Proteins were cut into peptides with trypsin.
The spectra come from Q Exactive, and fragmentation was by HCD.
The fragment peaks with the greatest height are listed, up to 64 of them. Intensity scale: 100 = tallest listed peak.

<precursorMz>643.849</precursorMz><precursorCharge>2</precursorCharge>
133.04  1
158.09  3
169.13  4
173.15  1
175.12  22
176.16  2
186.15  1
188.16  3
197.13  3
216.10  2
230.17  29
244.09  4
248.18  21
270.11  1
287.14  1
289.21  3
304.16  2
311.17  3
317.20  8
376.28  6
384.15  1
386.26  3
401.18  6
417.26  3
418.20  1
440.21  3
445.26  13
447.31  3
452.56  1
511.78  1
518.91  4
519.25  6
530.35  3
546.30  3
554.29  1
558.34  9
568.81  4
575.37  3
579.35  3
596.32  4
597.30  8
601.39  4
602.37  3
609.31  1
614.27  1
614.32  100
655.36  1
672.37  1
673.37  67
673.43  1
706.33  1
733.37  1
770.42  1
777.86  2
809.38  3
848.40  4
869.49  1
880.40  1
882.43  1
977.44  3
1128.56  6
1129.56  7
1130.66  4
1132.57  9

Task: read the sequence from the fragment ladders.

At charge 2+, a precursor m/z of 643.849 gives a neutral mass of 1285.683 Da.

y series | from C-terminus | start H2O + H+ (19.018):
y1 175.12: +156.10 = R
y2 304.16: +129.04 = E
y3 418.20: +114.04 = N
y5 614.32: +196.12 = maybe P + V; order not shown
Step from the last y ion to MH+: 672.37 = a gap of unknown composition

For the b series, read from the N-terminus and start from a proton (1.007):
b1 317.20: +316.19 = S with the terminal +229.16
b2 445.26: +128.06 = Q
b3 558.34: +113.08 = L/I
b4 673.37: +115.03 = D
b5 770.42: +97.05 = P
b6 869.49: +99.07 = V
End of the b ladder to MH+ - H2O: 399.19 = a gap of unknown composition

Matched peptide: [TMT6plex]-SQLDPVNER. Calculated mass: 1285.683 Da. Caveat: nothing in these steps tells L from I.

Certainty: 0.99
Peak identities:
m/z 175.12: y1
m/z 304.16: y2
m/z 418.20: y3
m/z 614.32: y5
m/z 317.20: b1
m/z 445.26: b2
m/z 558.34: b3
m/z 673.37: b4
m/z 770.42: b5
m/z 869.49: b6
m/z 158.09: y1-17
m/z 287.14: y2-17
m/z 401.18: y3-17
m/z 596.32: y5-18
m/z 597.30: y5-17
m/z 655.36: b4-18
m/z 289.21: a1
m/z 417.26: a2
m/z 530.35: a3
m/z 169.13: internal-PV-28
m/z 197.13: internal-PV
m/z 216.10: internal-NE-28
m/z 244.09: internal-NE
m/z 311.17: internal-PVN
m/z 440.21: internal-PVNE
m/z 230.17: tag ion